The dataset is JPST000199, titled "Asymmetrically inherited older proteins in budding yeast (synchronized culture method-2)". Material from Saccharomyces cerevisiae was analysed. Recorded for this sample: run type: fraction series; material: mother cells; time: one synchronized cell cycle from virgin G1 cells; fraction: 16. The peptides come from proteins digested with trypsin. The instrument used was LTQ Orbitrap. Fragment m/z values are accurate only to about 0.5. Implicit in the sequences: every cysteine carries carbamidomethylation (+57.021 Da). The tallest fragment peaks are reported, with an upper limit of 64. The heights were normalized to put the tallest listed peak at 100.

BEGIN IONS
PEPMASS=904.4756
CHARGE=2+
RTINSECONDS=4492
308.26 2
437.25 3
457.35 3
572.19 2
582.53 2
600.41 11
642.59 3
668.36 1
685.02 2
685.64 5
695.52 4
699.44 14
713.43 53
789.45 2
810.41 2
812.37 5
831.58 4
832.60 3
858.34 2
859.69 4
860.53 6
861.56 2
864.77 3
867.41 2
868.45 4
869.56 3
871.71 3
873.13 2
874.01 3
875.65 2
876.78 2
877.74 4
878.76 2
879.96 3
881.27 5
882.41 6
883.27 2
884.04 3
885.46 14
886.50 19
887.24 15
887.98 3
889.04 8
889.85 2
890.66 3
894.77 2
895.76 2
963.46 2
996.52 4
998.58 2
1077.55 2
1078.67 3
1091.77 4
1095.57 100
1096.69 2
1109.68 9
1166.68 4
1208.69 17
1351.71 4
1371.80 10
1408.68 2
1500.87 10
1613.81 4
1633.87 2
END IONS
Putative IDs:
1. GHIEYLPVSLGGQGPQR, probability 99%
Mods: none
Chemical formula: C80H126N24O24
Calculated mass: 1806.9377 Da
Error: -0.6 ppm
Explained intensity: 66%
Bond coverage: 12 of 16
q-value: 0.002
From protein: Putative zinc metalloproteinase YIL108W (YIL108W, P40483)
Organism: Saccharomyces cerevisiae
Neutral mass: 1806.937 Da
Order taken from the database: G1-H2, V8-S9, G12-Q13, P15-Q16
Matched peaks: 437.25 -> b4 | 457.35 -> y4 | 600.41 -> b5 | 642.59 -> y6 | 695.52 -> b6-H2O | 699.44 -> y7 | 713.43 -> b6 | 810.41 -> b7 | 812.37 -> y8 | 882.41 -> y9-NH3 | 883.27 -> y9-NH3 13C | 996.52 -> b9 | 1077.55 -> y11-H2O | 1078.67 -> y11-NH3 | 1091.77 -> b10-H2O | 1095.57 -> y11 | 1096.69 -> y11 13C | 1109.68 -> b10 | 1166.68 -> b11 | 1208.69 -> y12 | 1351.71 -> b13 | 1371.80 -> y13 | 1408.68 -> b14 | 1500.87 -> y14 | 1613.81 -> y15 | 1633.87 -> b16